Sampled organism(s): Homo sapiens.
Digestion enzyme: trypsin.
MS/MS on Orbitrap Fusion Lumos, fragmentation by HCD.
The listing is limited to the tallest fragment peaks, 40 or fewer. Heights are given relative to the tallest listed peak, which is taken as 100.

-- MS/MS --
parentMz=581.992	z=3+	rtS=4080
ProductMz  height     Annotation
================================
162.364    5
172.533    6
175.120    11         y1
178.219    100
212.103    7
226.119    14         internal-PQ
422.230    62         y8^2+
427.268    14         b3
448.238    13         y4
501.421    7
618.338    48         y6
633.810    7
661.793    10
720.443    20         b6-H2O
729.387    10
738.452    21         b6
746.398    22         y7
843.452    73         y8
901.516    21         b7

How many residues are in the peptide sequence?
The peptide has 15 residues.

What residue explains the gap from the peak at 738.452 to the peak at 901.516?
That is a gap of 163.064, so it matches tyrosine (Y) (residue mass 163.063).

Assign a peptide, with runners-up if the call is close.
K[GG]LAPITYPQGLAMAR, probability 0.99

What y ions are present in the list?
y1, y4, y6, y7 and y8.

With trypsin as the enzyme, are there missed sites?
None.

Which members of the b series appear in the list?
b3, b6 and b7.

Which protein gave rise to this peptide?
Ras-related C3 botulinum toxin substrate 3 (RAC3, P60763), residues 133 to 147.